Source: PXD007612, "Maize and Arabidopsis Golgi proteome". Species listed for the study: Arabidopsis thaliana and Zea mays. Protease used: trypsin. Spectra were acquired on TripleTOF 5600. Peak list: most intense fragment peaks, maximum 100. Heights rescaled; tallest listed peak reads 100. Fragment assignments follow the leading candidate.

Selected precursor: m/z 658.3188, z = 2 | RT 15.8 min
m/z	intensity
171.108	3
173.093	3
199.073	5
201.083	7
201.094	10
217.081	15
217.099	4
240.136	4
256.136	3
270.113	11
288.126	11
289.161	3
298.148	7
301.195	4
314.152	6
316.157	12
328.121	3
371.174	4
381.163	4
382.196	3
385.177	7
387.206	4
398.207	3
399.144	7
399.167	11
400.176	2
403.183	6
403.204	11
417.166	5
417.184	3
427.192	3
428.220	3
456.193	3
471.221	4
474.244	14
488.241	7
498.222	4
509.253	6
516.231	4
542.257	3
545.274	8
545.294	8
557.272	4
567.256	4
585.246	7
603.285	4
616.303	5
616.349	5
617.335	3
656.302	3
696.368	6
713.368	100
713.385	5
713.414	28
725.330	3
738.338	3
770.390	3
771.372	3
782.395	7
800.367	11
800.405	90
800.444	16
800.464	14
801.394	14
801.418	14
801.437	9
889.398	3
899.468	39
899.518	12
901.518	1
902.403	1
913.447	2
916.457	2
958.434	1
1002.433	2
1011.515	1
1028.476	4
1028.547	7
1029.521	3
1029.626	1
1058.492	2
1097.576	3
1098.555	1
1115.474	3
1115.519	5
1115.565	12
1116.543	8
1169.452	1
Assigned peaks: 713.368 y9, 800.405 y10, 899.468 y11, 217.081 internal ES, 474.244 y6, 1115.565 y13, 316.157 internal SEV, 270.113 b3-H2O, 288.126 b3, 403.204 y5, 545.274 y7, 488.241 a5, 782.395 y10-H2O, 585.246 b6-H2O, 201.083 b2, 399.144 b4-H2O, 1028.547 y12, 696.368 y9-NH3, 403.183 internal SEVS, 417.166 b4, 616.303 y8, 199.073 internal ES-H2O, 498.222 b5-H2O, 240.136 internal PAA, 603.285 b6, 516.231 b5, 289.161 y3, 173.093 a2, 771.372 b8, 1097.576 y13-H2O, 913.447 b10, 1011.515 y12-NH3, 1098.555 y13-NH3
Rank 1: AESEVSPAAAGGGGR
Match confidence: confident, 99%
Could also be: none in contention
Modified residues: none
Molecular formula: C52H86N18O22
Precursor error: +5.0 ppm
Backbone bonds with an ion: 10 of 14
From protein: dolichyl-diphosphooligosaccharide--protein glycotransferase (STT3A_1, A0A3L6EEX7)
Residues the ladder does not order: A1-E2, G13-R15